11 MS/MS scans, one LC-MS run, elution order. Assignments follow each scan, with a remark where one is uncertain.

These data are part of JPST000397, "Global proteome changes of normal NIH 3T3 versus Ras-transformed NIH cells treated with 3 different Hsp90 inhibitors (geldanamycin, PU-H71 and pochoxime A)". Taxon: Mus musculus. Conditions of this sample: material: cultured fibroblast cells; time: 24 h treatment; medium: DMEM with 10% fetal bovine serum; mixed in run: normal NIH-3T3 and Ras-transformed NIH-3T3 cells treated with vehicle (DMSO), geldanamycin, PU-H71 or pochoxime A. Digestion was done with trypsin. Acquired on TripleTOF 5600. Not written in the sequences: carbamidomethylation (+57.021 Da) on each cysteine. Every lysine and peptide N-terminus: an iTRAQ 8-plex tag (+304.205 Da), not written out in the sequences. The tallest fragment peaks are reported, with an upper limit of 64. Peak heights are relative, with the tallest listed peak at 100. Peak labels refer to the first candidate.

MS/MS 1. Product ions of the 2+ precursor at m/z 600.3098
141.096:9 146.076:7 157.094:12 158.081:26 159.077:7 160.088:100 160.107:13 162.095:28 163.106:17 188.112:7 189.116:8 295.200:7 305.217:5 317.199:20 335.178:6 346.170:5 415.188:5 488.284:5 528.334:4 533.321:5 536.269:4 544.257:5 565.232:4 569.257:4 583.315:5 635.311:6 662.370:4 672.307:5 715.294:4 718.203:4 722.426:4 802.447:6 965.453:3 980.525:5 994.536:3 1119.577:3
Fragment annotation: none made
Call: unassigned

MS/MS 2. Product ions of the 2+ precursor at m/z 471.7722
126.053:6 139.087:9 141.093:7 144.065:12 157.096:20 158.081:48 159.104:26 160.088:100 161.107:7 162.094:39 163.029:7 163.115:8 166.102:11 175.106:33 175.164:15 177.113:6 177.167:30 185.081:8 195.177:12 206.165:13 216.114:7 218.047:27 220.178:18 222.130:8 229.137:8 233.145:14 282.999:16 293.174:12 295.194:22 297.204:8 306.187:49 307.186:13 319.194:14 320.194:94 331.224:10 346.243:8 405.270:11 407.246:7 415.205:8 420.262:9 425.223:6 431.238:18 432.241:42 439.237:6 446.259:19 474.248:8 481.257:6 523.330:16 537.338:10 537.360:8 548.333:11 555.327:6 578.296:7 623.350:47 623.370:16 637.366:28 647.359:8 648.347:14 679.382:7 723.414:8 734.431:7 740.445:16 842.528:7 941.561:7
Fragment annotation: none made
Call: unidentified

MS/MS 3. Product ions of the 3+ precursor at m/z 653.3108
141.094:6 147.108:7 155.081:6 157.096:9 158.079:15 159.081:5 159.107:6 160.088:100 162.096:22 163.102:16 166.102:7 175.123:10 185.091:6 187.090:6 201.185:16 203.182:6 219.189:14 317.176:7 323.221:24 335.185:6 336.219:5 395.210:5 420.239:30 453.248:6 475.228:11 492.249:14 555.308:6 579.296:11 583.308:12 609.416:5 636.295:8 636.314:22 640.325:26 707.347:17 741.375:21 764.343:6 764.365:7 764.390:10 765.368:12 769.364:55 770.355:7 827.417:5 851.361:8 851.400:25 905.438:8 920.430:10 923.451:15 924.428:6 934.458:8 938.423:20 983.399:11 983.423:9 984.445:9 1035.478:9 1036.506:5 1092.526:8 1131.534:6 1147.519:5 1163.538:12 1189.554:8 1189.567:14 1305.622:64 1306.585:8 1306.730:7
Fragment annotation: none made
Call: no peptide assigned

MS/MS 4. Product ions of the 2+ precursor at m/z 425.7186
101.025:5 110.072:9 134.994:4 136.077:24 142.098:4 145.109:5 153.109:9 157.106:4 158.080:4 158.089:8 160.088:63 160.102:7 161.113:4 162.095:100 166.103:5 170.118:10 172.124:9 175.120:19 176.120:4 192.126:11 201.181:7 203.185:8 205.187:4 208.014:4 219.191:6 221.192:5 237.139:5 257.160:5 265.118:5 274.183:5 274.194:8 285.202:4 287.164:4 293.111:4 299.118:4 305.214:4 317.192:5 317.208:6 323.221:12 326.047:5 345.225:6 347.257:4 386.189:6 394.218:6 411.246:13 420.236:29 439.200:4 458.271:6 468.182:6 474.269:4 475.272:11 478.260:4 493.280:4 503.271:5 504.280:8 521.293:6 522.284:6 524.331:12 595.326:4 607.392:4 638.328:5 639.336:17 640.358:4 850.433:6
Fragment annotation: none made
Call: no confident match

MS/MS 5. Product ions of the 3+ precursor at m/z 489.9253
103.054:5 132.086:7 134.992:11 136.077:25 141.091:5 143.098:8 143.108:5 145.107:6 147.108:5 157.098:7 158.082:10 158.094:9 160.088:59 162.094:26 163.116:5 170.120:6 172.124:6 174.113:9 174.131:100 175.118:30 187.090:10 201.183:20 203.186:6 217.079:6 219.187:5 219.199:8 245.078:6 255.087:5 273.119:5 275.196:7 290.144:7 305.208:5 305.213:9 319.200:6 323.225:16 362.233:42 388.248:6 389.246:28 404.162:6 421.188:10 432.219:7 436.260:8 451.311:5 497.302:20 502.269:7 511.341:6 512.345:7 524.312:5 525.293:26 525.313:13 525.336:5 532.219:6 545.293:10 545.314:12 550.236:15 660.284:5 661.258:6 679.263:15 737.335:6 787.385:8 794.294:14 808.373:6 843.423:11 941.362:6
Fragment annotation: none made
Call: unassigned

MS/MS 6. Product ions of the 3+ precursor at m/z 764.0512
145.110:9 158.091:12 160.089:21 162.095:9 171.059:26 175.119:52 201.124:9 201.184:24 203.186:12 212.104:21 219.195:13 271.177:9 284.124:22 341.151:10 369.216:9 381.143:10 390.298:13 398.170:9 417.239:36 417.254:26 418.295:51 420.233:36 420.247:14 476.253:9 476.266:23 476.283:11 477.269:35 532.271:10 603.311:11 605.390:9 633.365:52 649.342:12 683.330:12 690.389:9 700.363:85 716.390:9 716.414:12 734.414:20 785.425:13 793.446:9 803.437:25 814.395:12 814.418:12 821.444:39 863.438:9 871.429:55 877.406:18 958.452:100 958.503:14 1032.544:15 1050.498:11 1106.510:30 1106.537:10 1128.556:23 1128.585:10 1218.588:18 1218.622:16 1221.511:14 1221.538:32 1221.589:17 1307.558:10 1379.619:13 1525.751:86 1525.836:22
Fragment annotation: none made
Call: unidentified

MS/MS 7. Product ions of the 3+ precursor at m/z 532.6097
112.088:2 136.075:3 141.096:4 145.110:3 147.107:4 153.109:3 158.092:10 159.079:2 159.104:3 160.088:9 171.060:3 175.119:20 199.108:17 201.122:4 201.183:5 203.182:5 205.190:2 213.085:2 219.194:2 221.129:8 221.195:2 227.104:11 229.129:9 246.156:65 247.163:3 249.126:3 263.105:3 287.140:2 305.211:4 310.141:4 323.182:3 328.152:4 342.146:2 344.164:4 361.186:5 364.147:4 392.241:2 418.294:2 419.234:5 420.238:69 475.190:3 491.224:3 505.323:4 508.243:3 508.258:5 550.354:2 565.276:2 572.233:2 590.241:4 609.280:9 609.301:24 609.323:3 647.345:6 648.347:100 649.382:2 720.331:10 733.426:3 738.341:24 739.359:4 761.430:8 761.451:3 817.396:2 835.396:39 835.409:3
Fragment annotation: none made
Call: not identified

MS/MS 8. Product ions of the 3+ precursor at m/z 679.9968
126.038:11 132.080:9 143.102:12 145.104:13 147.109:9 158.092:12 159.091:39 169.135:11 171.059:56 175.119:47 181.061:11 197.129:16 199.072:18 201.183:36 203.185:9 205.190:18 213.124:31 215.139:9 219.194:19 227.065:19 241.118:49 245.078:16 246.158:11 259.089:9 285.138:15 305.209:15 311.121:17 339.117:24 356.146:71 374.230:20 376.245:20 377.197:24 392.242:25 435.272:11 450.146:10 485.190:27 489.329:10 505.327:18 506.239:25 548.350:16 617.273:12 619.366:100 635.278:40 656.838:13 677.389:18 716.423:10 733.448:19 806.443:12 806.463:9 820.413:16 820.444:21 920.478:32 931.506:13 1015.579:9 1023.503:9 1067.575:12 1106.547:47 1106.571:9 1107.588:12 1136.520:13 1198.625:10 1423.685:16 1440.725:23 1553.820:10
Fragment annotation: none made
Call: unassigned

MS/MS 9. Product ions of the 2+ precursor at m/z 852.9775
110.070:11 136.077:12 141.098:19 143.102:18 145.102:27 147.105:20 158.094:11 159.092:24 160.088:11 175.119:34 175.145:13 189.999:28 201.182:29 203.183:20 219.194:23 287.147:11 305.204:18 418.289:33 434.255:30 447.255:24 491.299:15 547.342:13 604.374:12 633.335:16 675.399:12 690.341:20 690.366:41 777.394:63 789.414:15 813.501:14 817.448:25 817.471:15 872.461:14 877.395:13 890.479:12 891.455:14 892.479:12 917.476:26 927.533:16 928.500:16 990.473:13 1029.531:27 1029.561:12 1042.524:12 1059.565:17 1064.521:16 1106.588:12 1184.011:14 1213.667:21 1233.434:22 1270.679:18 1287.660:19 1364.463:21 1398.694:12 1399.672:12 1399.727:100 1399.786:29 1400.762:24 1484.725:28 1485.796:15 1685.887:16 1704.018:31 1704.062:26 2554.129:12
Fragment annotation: none made
Call: no confident match

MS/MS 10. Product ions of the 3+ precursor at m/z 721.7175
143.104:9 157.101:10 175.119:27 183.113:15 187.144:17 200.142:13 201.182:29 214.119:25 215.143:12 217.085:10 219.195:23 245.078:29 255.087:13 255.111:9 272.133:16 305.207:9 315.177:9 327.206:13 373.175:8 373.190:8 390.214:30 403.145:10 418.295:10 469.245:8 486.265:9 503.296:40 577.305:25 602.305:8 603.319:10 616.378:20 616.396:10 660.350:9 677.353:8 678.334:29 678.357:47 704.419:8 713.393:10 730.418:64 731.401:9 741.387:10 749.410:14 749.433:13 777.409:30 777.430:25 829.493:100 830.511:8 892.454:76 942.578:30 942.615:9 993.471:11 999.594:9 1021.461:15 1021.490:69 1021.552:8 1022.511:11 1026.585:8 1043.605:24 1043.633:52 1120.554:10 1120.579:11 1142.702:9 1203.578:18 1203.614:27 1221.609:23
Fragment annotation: none made
Call: unassigned

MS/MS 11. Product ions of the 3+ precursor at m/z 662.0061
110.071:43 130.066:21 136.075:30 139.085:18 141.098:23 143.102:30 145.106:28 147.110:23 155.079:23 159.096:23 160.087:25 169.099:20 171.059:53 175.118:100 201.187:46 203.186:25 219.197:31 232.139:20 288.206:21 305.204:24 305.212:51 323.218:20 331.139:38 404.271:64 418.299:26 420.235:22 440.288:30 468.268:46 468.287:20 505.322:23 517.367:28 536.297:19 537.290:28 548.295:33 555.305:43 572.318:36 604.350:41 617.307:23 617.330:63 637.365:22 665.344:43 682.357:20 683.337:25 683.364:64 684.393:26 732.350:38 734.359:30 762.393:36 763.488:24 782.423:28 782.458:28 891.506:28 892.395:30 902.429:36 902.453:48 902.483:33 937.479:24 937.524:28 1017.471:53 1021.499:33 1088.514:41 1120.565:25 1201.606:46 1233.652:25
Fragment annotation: none made
Call: no confident match